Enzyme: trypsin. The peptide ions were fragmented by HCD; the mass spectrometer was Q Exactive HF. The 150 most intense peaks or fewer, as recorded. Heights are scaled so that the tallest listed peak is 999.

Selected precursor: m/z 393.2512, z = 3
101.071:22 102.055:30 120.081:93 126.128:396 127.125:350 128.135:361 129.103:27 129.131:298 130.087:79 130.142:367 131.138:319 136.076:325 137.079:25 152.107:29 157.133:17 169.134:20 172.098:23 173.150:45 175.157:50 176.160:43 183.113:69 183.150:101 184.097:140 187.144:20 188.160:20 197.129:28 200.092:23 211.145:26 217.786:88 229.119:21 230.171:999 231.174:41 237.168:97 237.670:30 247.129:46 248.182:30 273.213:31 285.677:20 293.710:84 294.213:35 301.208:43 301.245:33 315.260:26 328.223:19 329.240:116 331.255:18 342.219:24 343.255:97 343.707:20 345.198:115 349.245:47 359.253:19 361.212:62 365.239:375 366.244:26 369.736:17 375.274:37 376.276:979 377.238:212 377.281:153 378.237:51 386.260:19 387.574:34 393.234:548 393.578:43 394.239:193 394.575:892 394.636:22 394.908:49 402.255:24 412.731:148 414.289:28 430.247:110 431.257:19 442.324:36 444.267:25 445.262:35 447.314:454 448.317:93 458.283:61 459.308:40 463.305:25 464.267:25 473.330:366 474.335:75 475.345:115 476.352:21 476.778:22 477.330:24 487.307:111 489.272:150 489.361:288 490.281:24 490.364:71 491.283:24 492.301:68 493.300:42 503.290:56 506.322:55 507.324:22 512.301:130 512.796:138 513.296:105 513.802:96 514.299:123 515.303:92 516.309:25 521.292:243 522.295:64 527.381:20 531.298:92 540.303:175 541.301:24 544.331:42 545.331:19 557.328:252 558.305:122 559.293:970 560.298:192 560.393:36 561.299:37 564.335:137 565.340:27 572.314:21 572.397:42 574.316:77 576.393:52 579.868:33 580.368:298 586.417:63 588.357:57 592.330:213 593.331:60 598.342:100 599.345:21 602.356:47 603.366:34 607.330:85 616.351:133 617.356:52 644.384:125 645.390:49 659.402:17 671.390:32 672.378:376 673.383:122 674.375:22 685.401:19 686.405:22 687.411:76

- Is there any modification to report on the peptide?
  Yes. Modification list: a TMT 6/10/11-plex tag on the N-terminus and a TMT 6/10/11-plex tag on K7.

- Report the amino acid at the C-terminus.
  Residue: lysine (K).

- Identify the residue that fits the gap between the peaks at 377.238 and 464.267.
  Subtraction gives 87.029, which matches the residue mass of serine (S) (87.032).

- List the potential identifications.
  {"(+229.16)-FSGAPLK(+229.16)": "98%"}

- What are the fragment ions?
  y1 at 376.276, y2 at 489.361, y3 at 586.417, y3^2+ at 293.710, b1 at 377.238, b2 at 464.267, b3 at 521.292, b4 at 592.330, y1-17 at 359.253, b4-18 at 574.316, a1 at 349.245, a4 at 564.335, precursor-17^3+ at 387.574, imm(F) at 120.081, whole tag at 230.171, reporter ion at 126.128, reporter ion at 127.125, reporter ion at 128.135, reporter ion at 129.131, reporter ion at 130.142, reporter ion at 131.138, whole tag isotope at 231.174, y3^2+ isotope at 294.213, y1 isotope at 377.281, y2 isotope at 490.364, b3 isotope at 522.295, a4 isotope at 565.340, b4 isotope at 593.331

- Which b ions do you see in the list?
  b1, b2, b3 and b4.

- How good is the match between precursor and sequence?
  Referenced to the computed m/z of 393.2497, the error is +3.8 ppm.